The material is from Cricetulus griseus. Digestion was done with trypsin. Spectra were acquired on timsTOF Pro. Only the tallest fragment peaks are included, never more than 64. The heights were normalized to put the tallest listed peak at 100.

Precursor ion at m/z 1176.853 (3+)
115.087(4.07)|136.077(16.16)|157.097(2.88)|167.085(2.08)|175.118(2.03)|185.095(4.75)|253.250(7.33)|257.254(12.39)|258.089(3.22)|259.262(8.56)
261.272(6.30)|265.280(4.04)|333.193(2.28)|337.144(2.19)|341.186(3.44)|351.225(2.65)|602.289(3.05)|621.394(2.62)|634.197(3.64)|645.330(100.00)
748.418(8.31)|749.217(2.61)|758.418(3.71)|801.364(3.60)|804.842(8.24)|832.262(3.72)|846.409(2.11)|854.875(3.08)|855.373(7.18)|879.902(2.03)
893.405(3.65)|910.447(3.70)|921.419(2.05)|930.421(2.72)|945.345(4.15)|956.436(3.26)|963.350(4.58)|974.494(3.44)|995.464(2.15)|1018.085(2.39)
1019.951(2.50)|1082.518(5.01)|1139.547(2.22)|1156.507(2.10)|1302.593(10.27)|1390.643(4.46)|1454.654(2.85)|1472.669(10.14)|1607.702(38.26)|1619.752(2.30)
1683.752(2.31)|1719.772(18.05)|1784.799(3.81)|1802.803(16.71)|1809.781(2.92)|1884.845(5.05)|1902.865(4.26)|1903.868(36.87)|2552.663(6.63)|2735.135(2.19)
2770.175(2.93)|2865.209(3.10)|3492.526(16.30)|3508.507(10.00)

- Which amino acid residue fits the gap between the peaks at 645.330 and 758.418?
  A difference of 113.088 is observed; it matches leucine or isoleucine (L/I), residue mass 113.084.

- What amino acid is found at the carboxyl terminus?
  R, arginine.

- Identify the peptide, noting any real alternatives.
  [TMTpro]-DSLQC[Carbamidomethyl]SSGYSTQTTTPC[Carbamidomethyl]C[Carbamidomethyl]SEDTIPSQGTR
Certainty: secure

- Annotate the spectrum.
  175.118 is y1 +R | 333.193 is y3 +GT | 645.330 is y6 +PSQ | 758.418 is y7 +I | 974.494 is y9 +DT | 1607.702 is y14 | 854.875 is y15^2 +T | 1809.781 is y16 +T | 1019.951 is y18^2 +QT | 748.418 is b4 | 995.464 is b6 +C[Carbamidomethyl]S | 1082.518 is b7 +S | 1139.547 is b8 +G | 1302.593 is b9 +Y | 1719.772 is b13 | 1472.669 is b11-18 | 1802.803 is b14-18 | 1903.868 is b15-18 | 634.197 is PC[Carbamidomethyl]C[Carbamidomethyl]SE internal | 136.077 is Y immonium

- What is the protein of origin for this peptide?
  Protein MTSS 1 isoform X8 (Mtss1, A0A9J7K083), residues 501 to 529.

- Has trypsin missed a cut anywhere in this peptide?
  Count: 0.